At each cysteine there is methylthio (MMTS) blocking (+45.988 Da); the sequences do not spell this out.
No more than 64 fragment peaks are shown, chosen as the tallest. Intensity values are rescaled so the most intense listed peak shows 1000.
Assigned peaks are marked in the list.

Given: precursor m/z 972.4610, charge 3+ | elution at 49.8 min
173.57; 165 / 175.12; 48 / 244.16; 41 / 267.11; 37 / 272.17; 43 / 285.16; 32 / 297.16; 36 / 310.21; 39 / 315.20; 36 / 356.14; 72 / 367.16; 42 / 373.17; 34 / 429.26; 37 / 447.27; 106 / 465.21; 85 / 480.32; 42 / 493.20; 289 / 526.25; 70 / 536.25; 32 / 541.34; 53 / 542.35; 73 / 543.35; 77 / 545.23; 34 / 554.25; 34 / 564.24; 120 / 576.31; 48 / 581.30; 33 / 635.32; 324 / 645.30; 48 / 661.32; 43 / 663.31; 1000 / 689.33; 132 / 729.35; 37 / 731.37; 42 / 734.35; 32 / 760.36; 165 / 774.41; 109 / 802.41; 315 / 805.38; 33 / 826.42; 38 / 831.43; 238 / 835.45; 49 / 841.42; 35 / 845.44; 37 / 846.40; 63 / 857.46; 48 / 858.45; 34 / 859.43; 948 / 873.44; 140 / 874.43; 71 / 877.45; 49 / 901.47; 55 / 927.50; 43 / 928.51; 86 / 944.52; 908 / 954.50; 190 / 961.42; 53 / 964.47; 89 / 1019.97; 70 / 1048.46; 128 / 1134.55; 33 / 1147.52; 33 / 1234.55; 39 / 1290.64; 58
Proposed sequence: unknown
Measured neutral mass: 2914.361 Da

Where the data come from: Origin (species): Mus musculus. Lacrimal glands lysed in 8 M urea buffer, sonicated; 200 µg protein digested with trypsin/Lys-C on S-Trap; nanoLC (C18, 120 min gradient) on Orbitrap Fusion, DDA top-20 HCD, label-free quantitation. Digestion was done with trypsin. Instrument = Orbitrap Fusion ETD; fragmentation = HCD.